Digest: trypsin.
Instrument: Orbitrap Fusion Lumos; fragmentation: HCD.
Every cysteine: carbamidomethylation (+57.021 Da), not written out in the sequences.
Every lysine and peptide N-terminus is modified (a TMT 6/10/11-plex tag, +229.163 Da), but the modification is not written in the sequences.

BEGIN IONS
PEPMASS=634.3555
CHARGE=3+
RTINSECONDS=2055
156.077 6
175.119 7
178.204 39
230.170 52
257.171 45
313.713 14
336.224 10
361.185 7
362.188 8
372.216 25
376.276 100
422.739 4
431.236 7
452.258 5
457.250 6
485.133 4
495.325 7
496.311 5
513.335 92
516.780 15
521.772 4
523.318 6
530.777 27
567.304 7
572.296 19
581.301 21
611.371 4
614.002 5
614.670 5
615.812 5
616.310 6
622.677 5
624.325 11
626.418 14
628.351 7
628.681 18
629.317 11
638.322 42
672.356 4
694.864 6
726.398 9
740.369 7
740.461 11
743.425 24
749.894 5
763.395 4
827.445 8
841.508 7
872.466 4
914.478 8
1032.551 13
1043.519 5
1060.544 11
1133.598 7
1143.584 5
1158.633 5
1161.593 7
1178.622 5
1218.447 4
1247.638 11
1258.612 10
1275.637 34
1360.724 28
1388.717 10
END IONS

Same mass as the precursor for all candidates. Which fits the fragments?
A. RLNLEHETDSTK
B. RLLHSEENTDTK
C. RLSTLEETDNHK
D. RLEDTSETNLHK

D

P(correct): 99%
Marked peaks: 376.276 y1, 513.335 y2, 257.171 y2(2+), 626.418 y3, 313.713 y3(2+), 740.461 y4, 841.508 y5, 1158.633 y8, 743.425 b4, 372.216 b4(2+), 422.739 b5(2+), 1060.544 b7, 530.777 b7(2+), 1161.593 b8, 581.301 b8(2+), 1275.637 b9, 638.322 b9(2+), 1388.717 b10, 694.864 b10(2+), 763.395 b11(2+), 495.325 y2-18, 496.311 y2-17, 611.371 b3-17, 726.398 b4-17, 827.445 b5-17, 914.478 b6-17, 457.250 b6-18(2+), 1043.519 b7-17, 521.772 b7-18(2+), 1143.584 b8-18, 572.296 b8-18(2+), 1258.612 b9-17, 629.317 b9-18(2+), 1032.551 a7, 1133.598 a8, 1247.638 a9, 1360.724 a10, 628.351 parent-18(3+), 628.681 parent-17(3+), 230.170 cleaved tag